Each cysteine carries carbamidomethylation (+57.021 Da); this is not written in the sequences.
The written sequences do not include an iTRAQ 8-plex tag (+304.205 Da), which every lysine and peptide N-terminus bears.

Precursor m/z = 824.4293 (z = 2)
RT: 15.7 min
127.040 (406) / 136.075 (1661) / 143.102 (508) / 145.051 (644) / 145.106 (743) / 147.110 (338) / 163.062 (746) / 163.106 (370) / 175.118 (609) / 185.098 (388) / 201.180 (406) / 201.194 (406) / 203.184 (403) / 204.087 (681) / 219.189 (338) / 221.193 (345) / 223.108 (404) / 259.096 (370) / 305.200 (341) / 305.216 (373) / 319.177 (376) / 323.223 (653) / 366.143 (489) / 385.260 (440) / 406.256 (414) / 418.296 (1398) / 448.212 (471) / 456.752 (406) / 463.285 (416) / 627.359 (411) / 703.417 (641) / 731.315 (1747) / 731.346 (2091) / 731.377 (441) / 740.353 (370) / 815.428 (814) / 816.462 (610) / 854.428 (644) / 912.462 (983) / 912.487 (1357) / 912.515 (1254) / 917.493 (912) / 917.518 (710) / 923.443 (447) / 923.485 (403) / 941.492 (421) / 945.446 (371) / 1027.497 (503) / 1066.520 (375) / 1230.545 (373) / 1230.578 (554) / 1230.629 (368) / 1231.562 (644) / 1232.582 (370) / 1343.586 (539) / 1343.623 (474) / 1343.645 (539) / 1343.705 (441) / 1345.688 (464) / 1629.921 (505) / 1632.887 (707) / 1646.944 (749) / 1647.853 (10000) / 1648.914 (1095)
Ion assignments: y1 +R (175.118); y3 +SG (319.177); y4 +E (448.212); y7 +GPE (731.346); y12 (1230.545); b1 +I (418.296); b4 +GEV (703.417); b6 +VD (917.518); parent-H2O^2 (815.428)
Candidate peptides:
1. IGEVVDGPEESGR (confidence 0.99)
Formula: C62[13C]7H114N19[15N]O26 | Bond coverage: 6 of 12 | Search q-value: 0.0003 | Protein: Phospholipase A-2-activating protein (Ahy_B03g068150, A0A445A8S8) | Position in protein: 429-441 | Organism: Arachis hypogaea

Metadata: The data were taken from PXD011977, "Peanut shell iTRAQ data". Sample from Arachis hypogaea. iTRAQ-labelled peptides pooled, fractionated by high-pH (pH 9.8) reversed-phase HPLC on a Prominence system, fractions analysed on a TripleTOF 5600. Conditions of this sample: run type: fraction series; material: shell; extract: high-pH reversed-phase peptide fraction; itraq channels: mixed treatment conditions. Digestion protease: trypsin. Measurements were performed with TripleTOF 5600 as the instrument.